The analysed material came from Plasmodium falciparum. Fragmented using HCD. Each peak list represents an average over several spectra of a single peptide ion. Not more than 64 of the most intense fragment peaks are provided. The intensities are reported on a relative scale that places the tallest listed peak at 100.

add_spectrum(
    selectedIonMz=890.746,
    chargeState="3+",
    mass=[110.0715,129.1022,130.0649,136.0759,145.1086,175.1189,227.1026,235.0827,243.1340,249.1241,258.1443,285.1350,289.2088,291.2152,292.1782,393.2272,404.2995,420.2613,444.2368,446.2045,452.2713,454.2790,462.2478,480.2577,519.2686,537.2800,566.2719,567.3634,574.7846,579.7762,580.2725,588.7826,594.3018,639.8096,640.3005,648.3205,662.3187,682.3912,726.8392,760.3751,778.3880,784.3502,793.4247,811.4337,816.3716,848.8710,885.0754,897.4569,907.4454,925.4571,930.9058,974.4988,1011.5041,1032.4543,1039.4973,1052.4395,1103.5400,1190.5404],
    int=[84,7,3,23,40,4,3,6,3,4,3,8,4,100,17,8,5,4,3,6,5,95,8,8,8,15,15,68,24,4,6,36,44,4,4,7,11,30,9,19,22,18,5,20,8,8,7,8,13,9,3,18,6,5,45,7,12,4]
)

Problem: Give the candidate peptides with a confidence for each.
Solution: [iTRAQ4plex]-FTSGGPSFNHFEDEYEDIYK[iTRAQ4plex]
Probability: 0.99

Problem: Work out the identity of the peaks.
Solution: 291.22 is y1 +K[iTRAQ4plex] | 454.28 is y2 +Y | 567.36 is y3 +I | 682.39 is y4 +D | 811.43 is y5 +E | 974.50 is y6 +Y | 1103.54 is y7 +E | 816.37 is y11^2 | 292.18 is b1 +[iTRAQ4plex]-F | 393.23 is b2 +T | 480.26 is b3 +S | 537.28 is b4 +G | 594.30 is b5 +G | 778.39 is b7 +PS | 925.46 is b8 +F | 1039.50 is b9 +N | 588.78 is b10^2 +H | 662.32 is b11^2 +F | 726.84 is b12^2 +E | 784.35 is b13^2 +D | 848.87 is b14^2 +E | 1052.44 is b17^2 +YED | 793.42 is y5-H2O | 462.25 is b3-H2O | 519.27 is b4-H2O | 760.38 is b7-H2O | 907.45 is b8-H2O | 579.78 is b10-H2O^2 | 580.27 is b10-NH3^2 | 897.46 is a8 | 1011.50 is a9 | 885.08 is prec-NH3^3 | 285.14 is internal-HF | 446.20 is internal-PSFN | 110.07 is imm. H | 136.08 is imm. Y | 145.11 is cleaved tag

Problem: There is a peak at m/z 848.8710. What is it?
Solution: That peak, m/z 848.8710, is b14^2: the first 14 residues (FTSGGPSFNHFEDE), charge 2+.

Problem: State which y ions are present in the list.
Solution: y1, y2, y3, y4, y5, y6, y7 and y11.

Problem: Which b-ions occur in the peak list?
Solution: b1, b2, b3, b4, b5, b7, b8, b9, b10, b11, b12, b13, b14 and b17.